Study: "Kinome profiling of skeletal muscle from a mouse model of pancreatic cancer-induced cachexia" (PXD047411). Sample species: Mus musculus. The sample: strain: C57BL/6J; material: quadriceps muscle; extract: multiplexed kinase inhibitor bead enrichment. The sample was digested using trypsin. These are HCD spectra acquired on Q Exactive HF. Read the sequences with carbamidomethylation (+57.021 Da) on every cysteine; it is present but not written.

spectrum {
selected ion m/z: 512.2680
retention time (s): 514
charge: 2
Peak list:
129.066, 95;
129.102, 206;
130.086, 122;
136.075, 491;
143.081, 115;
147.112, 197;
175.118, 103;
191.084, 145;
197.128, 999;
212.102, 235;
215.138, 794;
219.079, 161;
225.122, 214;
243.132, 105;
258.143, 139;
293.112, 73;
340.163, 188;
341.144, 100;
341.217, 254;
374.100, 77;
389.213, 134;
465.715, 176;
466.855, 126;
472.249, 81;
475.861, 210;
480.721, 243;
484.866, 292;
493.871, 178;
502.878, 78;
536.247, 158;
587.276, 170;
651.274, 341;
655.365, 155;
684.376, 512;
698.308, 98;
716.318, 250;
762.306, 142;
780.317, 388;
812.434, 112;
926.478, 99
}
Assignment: PNQPVQNAR, probability 0.70
Observed mass: 1022.521 Da
Fragment assignments:
ion	m/z
y1	175.118
y6	684.376
y7	812.434
y8	926.478
b2	212.102
b3	340.163